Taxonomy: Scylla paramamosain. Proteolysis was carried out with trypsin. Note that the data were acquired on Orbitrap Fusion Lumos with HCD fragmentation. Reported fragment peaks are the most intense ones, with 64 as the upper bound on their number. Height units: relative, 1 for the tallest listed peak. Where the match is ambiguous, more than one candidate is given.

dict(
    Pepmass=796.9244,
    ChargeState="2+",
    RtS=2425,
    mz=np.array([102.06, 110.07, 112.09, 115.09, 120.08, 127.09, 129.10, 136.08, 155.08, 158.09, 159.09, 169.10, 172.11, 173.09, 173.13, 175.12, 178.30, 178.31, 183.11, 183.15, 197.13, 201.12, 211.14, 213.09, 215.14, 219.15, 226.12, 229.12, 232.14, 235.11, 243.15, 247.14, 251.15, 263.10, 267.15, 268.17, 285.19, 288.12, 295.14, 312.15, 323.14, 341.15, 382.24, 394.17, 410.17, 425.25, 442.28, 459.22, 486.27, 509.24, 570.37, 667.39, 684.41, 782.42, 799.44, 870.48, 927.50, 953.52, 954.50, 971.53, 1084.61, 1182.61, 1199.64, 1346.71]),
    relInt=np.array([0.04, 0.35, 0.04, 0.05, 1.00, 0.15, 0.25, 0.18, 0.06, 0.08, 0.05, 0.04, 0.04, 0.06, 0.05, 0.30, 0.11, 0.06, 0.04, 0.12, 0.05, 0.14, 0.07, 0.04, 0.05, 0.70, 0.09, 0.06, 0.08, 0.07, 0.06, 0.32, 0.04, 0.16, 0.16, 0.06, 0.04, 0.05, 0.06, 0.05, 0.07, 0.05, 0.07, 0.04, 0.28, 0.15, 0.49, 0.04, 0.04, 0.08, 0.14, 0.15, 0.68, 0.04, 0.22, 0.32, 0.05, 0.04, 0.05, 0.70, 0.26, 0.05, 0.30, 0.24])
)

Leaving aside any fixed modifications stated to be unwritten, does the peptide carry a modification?
No, none to report.

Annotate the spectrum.
175.12 (y1 +R), 232.14 (y2 +G), 442.28 (y4 +PL), 570.37 (y5 +K), 684.41 (y6 +N), 799.44 (y7 +D), 870.48 (y8 +A), 971.53 (y9 +T), 486.27 (y9++), 1084.61 (y10 +I), 1199.64 (y11 +D), 1346.71 (y12 +F), 247.14 (b2 +VF), 509.24 (b4 +FD), 158.09 (y1-NH3), 425.25 (y4-NH3), 667.39 (y6-NH3), 782.42 (y7-NH3), 953.52 (y9-H2O), 954.50 (y9-NH3), 1182.61 (y11-NH3), 219.15 (a2), 155.08 (int TA-H2O), 173.09 (int TA), 183.15 (int PL-CO), 197.13 (int IT-H2O), 201.12 (int DI-CO), 211.14 (int PL), 215.14 (int IT), 229.12 (int DI), 235.11 (int FD-CO), 243.15 (int NK), 263.10 (int FD), 267.15 (int FF-CO), 268.17 (int PLG), 288.12 (int TAD), 295.14 (int FF), 410.17 (int FFD), 112.09 (immonium R-NH3), 120.08 (immonium F)

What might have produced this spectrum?
1) VFFDITADNKPLGR	99%